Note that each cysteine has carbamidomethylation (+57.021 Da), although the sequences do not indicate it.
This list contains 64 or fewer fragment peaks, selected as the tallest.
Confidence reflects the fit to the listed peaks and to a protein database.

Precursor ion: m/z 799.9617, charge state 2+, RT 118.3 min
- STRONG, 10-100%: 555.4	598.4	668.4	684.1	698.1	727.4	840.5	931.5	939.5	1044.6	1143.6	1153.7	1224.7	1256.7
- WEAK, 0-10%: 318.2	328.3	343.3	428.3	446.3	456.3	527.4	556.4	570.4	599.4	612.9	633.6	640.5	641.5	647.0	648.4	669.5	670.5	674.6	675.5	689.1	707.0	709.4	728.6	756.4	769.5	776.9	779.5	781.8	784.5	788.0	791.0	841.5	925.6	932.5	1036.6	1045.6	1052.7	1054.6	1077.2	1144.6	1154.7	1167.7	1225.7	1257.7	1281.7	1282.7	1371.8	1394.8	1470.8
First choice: KVDLVLEKEVAGLW [99%]
Monoisotopic mass: 1597.9079 Da
Precursor mass error: +0.6 ppm
Source protein: Ganglioside GM2 activator (GM2A, P17900)
Residues: 81-94
Precursor neutral mass: 1597.909 Da
Order taken from the database: E7-K8
Annotation:
318.2 → y2
446.3 → y4
931.5 → y8
1044.6 → y9
1143.6 → y10
1256.7 → y11
1371.8 → y12
1470.8 → y13
343.3 → b3
456.3 → b4
555.4 → b5
668.4 → b6
925.6 → b8
1054.6 → b9
1153.7 → b10
1224.7 → b11
1281.7 → b12
1394.8 → b13
698.1 → b13^2
784.5 → y7-18
779.5 → b7-18
1036.6 → b9-18
689.1 → b13-18^2
428.3 → a4
527.4 → a5
640.5 → a6
769.5 → a7
791.0 → precursor-18^2
556.4 → b5+i
669.5 → b6+i
932.5 → y8+i
1045.6 → y9+i
1144.6 → y10+i
1154.7 → b10+i
1225.7 → b11+i
1257.7 → y11+i
1282.7 → b12+i

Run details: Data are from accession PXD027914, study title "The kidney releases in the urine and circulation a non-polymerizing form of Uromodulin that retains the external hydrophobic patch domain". Sample: Homo sapiens. Conditions of this sample: method: Orbitrap Fusion Lumos, chymotrypsin digest, CID. Proteolysis: chymotrypsin. Fragmentation | CID. MS2 resolution: low (0.5 m/z tolerance).